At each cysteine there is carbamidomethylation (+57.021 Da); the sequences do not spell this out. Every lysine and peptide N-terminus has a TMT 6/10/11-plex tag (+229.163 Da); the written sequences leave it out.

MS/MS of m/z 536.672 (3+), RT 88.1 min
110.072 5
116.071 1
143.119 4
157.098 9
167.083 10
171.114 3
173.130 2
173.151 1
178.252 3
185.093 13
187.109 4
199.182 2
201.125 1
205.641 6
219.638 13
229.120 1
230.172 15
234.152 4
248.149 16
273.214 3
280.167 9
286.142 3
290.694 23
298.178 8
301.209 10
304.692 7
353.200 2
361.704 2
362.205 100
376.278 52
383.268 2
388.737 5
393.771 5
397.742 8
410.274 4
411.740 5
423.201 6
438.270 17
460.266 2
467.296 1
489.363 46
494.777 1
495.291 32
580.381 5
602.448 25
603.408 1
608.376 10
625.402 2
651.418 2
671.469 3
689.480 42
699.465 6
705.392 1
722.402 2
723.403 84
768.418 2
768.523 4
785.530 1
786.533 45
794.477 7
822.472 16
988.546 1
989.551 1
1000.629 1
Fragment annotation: 376.278 y1 +K | 489.363 y2 +I | 602.448 y3 +L | 689.480 y4 +S | 786.533 y5 +P | 393.771 y5 2+ | 1000.629 y7 +DV | 301.209 b1 +A | 438.270 b2 +H | 219.638 b2 2+ | 495.291 b3 +G | 248.149 b3 2+ | 608.376 b4 +I | 304.692 b4 2+ | 723.403 b5 +D | 362.205 b5 2+ | 822.472 b6 +V | 411.740 b6 2+ | 460.266 b7 2+ +P | 671.469 y4-H2O | 768.523 y5-H2O | 705.392 b5-H2O | 353.200 b5-H2O 2+ | 988.546 b8-H2O | 494.777 b8-H2O 2+ | 273.214 a1 | 410.274 a2 | 467.296 a3 | 580.381 a4 | 794.477 a6 | 143.119 int. GI-CO | 157.098 int. PS-CO | 167.083 int. PS-H2O | 171.114 int. GI | 173.130 int. SL-CO | 185.093 int. PS | 201.125 int. SL | 229.120 int. ID | 280.167 int. PSL-H2O | 286.142 int. GID | 298.178 int. PSL | 423.201 int. HGID | 110.072 immonium H | 230.172 whole tag | 989.551 b8-H2O isotope
Sequence: AHGIDVPSLIK
Estimated probability: 0.99
Modifications: only the fixed ones
Formula: C68[13C]8H128N16[15N]2O19
Bonds covered: 10 of 10
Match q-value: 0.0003
Source protein: DUF1858 domain-containing protein (Dhaf_1071, B8FZQ7)
Termini: one end was not made by the enzyme

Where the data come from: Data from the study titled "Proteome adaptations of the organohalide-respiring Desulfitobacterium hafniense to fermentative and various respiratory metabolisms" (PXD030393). This one is from Desulfitobacterium hafniense DCB-2. Experimental condition: strain: DCB-2; material: cells; extract: OFF-Gel peptide fraction; fraction: 09. The proteins were cleaved with trypsin. Instrument: Orbitrap Fusion Lumos, HCD.